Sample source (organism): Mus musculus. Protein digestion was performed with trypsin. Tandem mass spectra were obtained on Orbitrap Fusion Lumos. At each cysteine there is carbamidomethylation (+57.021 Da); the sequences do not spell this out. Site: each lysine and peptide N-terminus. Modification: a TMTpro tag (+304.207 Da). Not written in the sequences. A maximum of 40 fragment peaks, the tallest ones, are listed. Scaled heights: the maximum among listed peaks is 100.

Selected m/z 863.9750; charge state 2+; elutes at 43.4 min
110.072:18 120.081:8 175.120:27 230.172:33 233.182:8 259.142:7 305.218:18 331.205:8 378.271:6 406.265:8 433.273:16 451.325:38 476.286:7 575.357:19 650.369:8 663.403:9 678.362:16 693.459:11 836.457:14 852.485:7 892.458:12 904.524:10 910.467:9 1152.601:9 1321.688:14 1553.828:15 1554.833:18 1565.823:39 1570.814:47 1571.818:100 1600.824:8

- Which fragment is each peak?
  175.120 (y1 +R), 476.286 (y4 +SIT), 575.357 (y5 +V), 904.524 (y8 +SLE), 1321.688 (y12), 406.265 (b1 +T), 663.403 (b4 +GSL), 910.467 (b6 +CS), 1152.601 (b8 +LE), 259.142 (y2-NH3), 892.458 (b6-H2O), 378.271 (a1), 305.218 (tag ion)

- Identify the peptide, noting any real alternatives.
  * TGSLCSLEVSITR (firm)

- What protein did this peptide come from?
  Trafficking protein particle complex subunit 10 (Trappc10, Q3TLI0), residues 1075 to 1087.

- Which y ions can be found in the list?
  y1, y4, y5, y8 and y12.

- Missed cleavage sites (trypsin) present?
  Missed sites: 0.